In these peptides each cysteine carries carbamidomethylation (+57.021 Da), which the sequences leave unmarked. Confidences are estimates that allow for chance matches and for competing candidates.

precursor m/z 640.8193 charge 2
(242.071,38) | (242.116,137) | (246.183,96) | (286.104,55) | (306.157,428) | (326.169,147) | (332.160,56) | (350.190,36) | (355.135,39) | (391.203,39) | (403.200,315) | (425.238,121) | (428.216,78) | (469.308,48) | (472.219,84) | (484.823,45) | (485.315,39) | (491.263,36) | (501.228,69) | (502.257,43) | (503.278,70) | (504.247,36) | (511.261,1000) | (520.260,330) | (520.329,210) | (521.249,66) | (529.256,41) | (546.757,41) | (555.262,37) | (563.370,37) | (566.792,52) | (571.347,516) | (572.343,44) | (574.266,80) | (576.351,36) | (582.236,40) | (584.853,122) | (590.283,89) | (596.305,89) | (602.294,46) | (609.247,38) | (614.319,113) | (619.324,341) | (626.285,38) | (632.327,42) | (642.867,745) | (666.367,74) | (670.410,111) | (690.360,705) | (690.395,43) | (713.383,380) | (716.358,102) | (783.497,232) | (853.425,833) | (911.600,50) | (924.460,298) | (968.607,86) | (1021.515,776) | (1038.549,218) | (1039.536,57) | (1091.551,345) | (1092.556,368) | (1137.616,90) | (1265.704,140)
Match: TSAPAYAVVDMR 99%
Molecular formula: C55H89N15O18S
Theoretical neutral mass: 1279.6231 Da
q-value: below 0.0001
Organism: Brucella abortus
Neutral mass: 1279.624 Da
Order not shown by the fragments: T1-S2, V9-D10, M11-R12
Explained peaks:
| m/z | ion |
|---|---|
| 242.116 | b3-H2O |
| 306.157 | y2 |
| 332.160 | internal PAY |
| 403.200 | internal APAY |
| 428.216 | b5 |
| 502.257 | y9-H2O 2+ |
| 511.261 | y9 2+ |
| 520.260 | y4 |
| 602.294 | y5-NH3 |
| 619.324 | y5 |
| 690.360 | y6 |
| 853.425 | y7 |
| 924.460 | y8 |
| 1021.515 | y9 |
| 1092.556 | y10 |

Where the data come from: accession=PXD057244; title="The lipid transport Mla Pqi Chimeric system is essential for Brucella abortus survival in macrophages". Source organism: Brucella abortus. Conditions of this sample: material: cell lysate; extract: Strep-tag affinity pull-down of MpcA (MagStrep XT beads). The protein sample was treated with trypsin for digestion. What were the spectra measured on? timsTOF Pro.